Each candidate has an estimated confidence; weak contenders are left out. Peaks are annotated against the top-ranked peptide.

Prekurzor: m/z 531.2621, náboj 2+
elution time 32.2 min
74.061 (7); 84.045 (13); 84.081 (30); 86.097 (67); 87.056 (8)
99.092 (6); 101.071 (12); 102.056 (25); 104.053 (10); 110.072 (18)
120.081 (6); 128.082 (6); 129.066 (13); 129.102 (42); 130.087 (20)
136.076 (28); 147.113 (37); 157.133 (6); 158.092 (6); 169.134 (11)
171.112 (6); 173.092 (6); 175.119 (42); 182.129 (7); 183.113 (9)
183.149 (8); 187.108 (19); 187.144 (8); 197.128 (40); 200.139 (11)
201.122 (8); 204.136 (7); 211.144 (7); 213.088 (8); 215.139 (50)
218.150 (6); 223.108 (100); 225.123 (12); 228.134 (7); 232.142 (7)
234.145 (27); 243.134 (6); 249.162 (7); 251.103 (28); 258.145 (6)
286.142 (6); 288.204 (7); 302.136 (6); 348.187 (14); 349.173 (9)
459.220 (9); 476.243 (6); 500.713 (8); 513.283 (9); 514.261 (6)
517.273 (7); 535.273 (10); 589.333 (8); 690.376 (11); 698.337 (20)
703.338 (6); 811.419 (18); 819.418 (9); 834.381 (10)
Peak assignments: 147.11 [y1], 234.15 [y2], 349.17 [y3], 535.27 [y4], 698.34 [y5], 811.42 [y6], 251.10 [b2], 129.10 [y1-H2O], 130.09 [y1-NH3], 223.11 [a2], 84.08 [imm. K-NH3], 86.10 [imm. L/I], 136.08 [imm. Y]
Candidates, best first:
- SYLYK(cm)DSK | 75%

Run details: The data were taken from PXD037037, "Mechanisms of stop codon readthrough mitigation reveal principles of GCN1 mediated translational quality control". The study covers Caenorhabditis elegans and Homo sapiens. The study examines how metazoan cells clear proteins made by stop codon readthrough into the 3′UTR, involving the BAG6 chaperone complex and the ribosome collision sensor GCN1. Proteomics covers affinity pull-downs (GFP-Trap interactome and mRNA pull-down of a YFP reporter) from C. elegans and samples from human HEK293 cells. Digestion protease: trypsin. Instrument: Q Exactive HF; fragmentation: HCD.